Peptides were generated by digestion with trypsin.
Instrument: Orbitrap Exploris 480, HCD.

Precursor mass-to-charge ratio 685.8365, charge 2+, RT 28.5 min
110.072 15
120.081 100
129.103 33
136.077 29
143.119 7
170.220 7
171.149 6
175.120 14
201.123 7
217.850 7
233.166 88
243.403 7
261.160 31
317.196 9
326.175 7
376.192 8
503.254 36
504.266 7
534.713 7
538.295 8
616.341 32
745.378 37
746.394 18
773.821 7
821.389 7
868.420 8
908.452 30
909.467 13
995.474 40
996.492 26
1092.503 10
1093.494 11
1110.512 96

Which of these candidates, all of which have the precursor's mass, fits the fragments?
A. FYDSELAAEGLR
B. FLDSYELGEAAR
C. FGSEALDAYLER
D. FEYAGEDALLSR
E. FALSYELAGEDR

Pick B, FLDSYELGEAAR.

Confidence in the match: firm, 99%
Assigned peaks: immonium F 120.08, immonium Y 136.08, y1 175.12, a2 233.17, b2 261.16, y3 317.20, b3 376.19, y5 503.25, y6 616.34, y7 745.38, b7 868.42, y8 908.45, y9 995.47, y10-H2O 1092.50, y10-NH3 1093.49, y10 1110.51